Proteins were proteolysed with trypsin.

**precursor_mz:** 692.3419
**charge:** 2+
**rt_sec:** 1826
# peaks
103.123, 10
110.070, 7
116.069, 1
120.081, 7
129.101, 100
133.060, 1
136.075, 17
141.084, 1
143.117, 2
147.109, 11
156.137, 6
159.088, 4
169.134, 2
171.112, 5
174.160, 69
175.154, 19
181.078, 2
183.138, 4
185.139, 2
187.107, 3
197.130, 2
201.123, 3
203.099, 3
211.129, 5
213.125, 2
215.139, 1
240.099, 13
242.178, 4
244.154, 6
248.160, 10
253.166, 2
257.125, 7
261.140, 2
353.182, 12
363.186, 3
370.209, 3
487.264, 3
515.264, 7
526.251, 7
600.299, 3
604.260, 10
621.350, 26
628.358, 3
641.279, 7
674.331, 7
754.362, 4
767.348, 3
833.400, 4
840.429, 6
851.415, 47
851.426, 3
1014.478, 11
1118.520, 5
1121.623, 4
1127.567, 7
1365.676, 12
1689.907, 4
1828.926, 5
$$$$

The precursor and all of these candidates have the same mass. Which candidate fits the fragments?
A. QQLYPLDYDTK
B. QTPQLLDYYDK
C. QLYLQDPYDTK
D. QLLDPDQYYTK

QQLYPLDYDTK, choice A. For the b and y ions, the match counts are 10 for A, 0 for B, 3 for C and 1 for D.

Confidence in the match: secure, 99%
Fragment ions: {"129.10": "y(1)-H2O", "136.08": "immonium Y", "240.10": "b(2)-NH3", "248.16": "y(2)", "257.13": "b(2)", "353.18": "b(3)-NH3", "363.19": "y(3)", "370.21": "b(3)", "515.26": "b(4)-H2O", "526.25": "y(4)", "604.26": "int PLDYD", "641.28": "y(5)", "754.36": "y(6)", "833.40": "y(7)-H2O", "840.43": "b(7)-H2O", "851.42": "y(7)", "1014.48": "y(8)", "1118.52": "b(9)-H2O", "1127.57": "y(9)"}